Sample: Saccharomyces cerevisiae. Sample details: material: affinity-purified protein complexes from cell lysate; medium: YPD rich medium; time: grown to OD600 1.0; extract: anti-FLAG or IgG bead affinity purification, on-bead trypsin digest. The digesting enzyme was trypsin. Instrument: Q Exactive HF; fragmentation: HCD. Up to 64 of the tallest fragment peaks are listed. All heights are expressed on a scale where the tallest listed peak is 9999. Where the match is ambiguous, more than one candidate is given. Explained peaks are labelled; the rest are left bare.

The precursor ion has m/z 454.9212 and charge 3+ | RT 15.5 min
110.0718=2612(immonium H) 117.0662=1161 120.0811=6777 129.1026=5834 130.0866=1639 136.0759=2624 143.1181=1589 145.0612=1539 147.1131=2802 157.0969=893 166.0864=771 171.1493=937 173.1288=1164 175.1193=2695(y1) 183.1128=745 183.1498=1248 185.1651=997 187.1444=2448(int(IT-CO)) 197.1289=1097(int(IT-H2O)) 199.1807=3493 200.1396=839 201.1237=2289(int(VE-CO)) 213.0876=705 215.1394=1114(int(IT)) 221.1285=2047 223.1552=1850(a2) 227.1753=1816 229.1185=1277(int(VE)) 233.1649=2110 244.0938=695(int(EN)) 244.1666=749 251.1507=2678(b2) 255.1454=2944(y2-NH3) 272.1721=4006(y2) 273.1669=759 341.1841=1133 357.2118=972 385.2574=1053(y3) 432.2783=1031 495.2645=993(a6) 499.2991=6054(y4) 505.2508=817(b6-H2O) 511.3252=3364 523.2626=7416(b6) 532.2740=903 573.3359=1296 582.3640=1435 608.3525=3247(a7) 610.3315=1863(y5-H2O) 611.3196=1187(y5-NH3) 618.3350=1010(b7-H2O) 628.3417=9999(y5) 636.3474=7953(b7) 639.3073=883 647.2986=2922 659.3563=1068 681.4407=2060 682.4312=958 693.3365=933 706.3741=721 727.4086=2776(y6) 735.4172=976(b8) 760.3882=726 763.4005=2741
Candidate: HITGGGLVENIPR - 0.99
Molecular formula: C59H99N19O18 | Monoisotopic mass: 1361.7415 Da | Precursor error: +0.2 ppm | Explained intensity: 52% | Bond coverage: 8 of 12 | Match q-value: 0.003 | From protein: Bifunctional purine biosynthetic protein ADE5,7 (ADE57, P07244) | Location: 697-709 | Precursor neutral mass: 1361.742 Da | Stretches of unproven order: H1-I2, T3-G6